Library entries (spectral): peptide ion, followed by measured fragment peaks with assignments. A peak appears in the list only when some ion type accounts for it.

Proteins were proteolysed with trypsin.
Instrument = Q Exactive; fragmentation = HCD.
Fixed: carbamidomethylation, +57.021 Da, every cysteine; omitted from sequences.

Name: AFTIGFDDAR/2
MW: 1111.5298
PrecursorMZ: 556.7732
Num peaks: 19
86.097 100 immonium L/I
120.081 43 immonium F
143.118 9 int IG-28
158.093 5 y1-17
171.113 4 int IG
175.119 19 y1
187.144 23 int TI-28
191.118 33 a2
197.128 9 int TI-18
215.139 6 int TI
219.113 26 b2
246.156 25 y2
302.148 17 b3-18
320.161 15 b3
361.185 7 y3
623.274 8 y5
680.298 60 y6
793.385 15 y7
894.429 21 y8
Match confidence: almost certain

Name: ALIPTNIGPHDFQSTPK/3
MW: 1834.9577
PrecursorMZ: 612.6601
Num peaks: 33
129.102 7 y1-18
147.112 5 y1
157.133 58 a2
171.113 8 int IG
181.097 4 int PT-18
185.128 79 b2
199.107 6 int PT
211.144 2 int IP
216.097 4 int TN
226.154 8 y2-18
244.165 44 y2
295.139 11 int PTN-18
298.212 9 b3
313.150 29 int PTN
345.213 4 y3
426.234 12 int IPTN
432.244 4 y4
483.256 5 int PTNIG
513.591 18 y14^3
528.756 3 y9^2
557.268 10 y10^2
670.832 17 y12^2
707.368 8 y6
712.345 3 y13-18^2
721.359 25 y13^2
760.878 14 y14-18^2
769.883 100 y14^2
822.392 6 y7
826.423 11 y15^2
1056.513 20 y9
1113.530 36 y10
1226.620 6 y11
1340.660 3 y12
Match confidence: almost certain